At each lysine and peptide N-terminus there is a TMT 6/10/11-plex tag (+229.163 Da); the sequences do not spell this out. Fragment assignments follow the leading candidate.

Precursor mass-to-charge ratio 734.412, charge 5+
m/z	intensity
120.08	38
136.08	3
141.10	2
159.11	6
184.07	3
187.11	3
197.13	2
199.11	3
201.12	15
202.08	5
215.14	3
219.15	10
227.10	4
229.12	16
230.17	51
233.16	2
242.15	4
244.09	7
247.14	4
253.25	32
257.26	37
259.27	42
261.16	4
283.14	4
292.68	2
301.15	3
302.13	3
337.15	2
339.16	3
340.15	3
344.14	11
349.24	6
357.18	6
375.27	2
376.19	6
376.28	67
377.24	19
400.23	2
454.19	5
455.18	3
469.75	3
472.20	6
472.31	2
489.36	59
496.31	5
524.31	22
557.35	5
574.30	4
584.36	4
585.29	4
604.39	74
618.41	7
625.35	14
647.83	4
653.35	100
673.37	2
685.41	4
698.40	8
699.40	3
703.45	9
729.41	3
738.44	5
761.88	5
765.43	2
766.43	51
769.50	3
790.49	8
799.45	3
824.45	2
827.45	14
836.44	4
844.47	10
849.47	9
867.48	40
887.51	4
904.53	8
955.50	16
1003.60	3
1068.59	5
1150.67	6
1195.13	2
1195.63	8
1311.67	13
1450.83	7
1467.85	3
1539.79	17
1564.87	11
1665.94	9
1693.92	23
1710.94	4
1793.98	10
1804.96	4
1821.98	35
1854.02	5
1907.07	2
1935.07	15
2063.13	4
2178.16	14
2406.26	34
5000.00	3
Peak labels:
  376.28 y1
  489.36 y2
  604.39 y3
  703.45 y4
  790.49 y5
  904.53 y6
  1003.60 y7
  1150.67 y8
  377.24 b1
  524.31 b2
  653.35 b3
  766.43 b4
  867.48 b5
  1450.83 b8
  1564.87 b9
  887.51 y6-NH3
  849.47 b5-H2O
  349.24 a1
  496.31 a2
  625.35 a3
  738.44 a4
  159.11 internal-SV-CO
  184.07 internal-NS-H2O
  187.11 internal-SV
  197.13 internal-LT-H2O
  199.11 internal-TP
  201.12 internal-DL-CO
  202.08 internal-NS
  215.14 internal-LT
  219.15 internal-FV-CO
  227.10 internal-PE
  229.12 internal-DL
  233.16 internal-LF-CO
  242.15 internal-QL
  244.09 internal-QD
  247.14 internal-FV
  261.16 internal-LF
  283.14 internal-VNS-H2O
  301.15 internal-VNS
  302.13 internal-SVD
  344.14 internal-DLD
  357.18 internal-LQD
  376.19 internal-DLF
  472.20 internal-QDLD
  472.31 internal-KN
  584.36 internal-PEK
  685.41 internal-TPEK
  698.40 internal-PEKN
  729.41 internal-EKNQ
  120.08 F immonium
  230.17 tag ion
Hits:
1. FFELTPEKNQQLQDLDLFVNSVDLK, 50%
2. FFEITPEKNQQLQDLDIFVNSVDIK, 50%
The I/L forms fit the peaks equally well.

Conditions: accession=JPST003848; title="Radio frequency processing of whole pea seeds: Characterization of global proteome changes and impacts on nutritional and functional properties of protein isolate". The sample is from Lathyrus oleraceus subsp. oleraceus. Sample details: material: seed protein isolate. Digested with trypsin. The measurements were made on Q Exactive.